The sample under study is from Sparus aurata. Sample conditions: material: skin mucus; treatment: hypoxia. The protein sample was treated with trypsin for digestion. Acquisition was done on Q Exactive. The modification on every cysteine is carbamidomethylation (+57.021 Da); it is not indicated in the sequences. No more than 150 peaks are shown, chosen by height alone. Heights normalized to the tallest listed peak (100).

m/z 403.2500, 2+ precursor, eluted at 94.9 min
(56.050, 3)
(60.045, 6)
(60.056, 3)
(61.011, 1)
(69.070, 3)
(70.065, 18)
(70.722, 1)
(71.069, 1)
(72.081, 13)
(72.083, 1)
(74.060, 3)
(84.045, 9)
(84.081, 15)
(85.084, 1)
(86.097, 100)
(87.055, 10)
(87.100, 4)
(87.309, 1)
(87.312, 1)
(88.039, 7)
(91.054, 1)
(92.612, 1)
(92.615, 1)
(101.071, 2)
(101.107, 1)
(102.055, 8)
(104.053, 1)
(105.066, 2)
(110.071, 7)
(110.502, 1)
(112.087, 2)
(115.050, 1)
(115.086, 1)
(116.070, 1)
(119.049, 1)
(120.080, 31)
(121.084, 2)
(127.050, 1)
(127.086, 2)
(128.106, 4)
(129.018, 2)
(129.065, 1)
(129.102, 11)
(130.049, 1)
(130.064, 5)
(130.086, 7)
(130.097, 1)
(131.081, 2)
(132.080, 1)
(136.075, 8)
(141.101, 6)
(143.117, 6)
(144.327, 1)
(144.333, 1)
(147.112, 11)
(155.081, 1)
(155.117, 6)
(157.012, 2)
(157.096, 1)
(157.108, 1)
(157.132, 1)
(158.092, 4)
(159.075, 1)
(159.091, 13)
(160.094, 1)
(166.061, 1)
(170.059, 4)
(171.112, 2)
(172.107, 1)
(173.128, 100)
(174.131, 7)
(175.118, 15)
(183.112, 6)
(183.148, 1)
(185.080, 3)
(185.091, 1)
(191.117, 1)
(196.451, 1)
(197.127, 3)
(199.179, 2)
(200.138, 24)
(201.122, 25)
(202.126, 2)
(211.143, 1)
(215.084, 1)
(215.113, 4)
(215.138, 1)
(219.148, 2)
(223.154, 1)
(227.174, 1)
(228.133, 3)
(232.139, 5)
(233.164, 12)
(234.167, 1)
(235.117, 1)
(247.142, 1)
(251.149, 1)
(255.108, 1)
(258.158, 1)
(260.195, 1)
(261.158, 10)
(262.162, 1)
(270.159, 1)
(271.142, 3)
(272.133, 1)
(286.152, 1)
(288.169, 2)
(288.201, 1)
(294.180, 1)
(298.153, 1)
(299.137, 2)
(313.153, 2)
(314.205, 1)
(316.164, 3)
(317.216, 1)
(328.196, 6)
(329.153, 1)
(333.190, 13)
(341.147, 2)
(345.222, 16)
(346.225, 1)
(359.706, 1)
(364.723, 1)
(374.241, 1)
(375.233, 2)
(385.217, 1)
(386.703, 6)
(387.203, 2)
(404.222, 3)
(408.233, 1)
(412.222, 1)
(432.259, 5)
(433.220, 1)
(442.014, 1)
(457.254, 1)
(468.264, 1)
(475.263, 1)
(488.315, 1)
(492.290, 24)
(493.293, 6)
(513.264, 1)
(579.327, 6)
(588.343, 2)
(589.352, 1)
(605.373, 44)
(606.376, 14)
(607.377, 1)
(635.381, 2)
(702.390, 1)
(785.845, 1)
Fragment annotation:
y1 175.118
y2 232.139
y3 345.222
y4 492.290
y5 605.373
b2 201.122
b3 314.205
y1-18 157.108
y1-17 158.092
y2-17 215.113
y3-17 328.196
y4-17 475.263
y5-17 588.343
b2-18 183.112
a1 60.045
a2 173.128
LG-28 internal 143.117
LG internal 171.112
IL-28 internal 199.179
IL internal 227.174
LF-28 internal 233.164
LF internal 261.158
ILF internal 374.241
imm. L/I 86.097
imm. R-17 112.087
imm. F 120.080
imm. L/I 13C 87.100
imm. F 13C 121.084
a2 13C 174.131
b2 13C 202.126
LF-28 internal 13C 234.167
LF internal 13C 262.162
y3 13C 346.225
y4 13C 493.293
y5-17 13C 589.352
y5 13C 606.376
y5 13C2 607.377
ID: SILFLGR (confidence 90%); SILFIGR (confidence 5%)
Mods: none; Matched intensity: 58%; Cleavages seen: 5 of 6; Precursor neutral mass: 804.485 Da